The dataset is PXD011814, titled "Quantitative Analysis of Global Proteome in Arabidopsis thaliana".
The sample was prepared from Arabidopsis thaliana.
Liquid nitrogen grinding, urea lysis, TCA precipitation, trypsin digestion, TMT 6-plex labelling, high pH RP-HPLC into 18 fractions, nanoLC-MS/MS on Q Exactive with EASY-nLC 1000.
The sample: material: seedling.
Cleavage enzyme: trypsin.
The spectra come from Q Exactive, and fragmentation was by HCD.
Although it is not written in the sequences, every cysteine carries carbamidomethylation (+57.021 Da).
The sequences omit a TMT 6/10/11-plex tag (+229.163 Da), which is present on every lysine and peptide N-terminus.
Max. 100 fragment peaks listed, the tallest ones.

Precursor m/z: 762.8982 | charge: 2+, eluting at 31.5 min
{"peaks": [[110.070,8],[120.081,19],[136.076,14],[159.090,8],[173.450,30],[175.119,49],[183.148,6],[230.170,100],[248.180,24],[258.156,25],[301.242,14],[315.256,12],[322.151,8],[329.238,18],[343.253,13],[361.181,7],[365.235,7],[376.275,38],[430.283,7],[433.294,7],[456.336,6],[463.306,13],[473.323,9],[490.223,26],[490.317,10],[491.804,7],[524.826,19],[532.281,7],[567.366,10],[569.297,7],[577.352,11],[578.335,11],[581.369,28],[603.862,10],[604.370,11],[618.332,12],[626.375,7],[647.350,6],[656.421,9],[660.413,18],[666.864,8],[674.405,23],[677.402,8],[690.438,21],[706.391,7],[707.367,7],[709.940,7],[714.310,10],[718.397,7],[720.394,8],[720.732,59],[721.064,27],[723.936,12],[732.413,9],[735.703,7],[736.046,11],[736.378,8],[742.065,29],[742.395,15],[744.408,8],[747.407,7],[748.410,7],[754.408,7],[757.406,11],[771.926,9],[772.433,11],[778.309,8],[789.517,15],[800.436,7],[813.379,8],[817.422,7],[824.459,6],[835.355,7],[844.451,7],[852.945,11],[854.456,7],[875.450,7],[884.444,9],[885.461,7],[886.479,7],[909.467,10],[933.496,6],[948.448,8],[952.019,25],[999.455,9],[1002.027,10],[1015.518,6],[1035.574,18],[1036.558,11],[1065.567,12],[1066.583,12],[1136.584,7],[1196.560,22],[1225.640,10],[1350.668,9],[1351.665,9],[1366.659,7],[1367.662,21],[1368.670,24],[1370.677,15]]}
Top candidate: VTFLVMDEADR 0.99
Theoretical neutral mass: 1523.7857 Da
Precursor error: -2.5 ppm
Intensity explained: 27%
Bonds covered: 8 of 10
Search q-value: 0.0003
Observed mass: 1523.782 Da
Fragment annotation: 120.081 immonium F, 175.119 y1, 230.170 cleaved tag, 301.242 a1, 329.238 b1, 361.181 y3, 430.283 b2, 490.223 y4, 577.352 b3, 690.438 b4, 789.517 b5, 835.355 y7, 948.448 y8, 1035.574 b7, 1196.560 y10, 1350.668 b10, 1351.665 b10 13C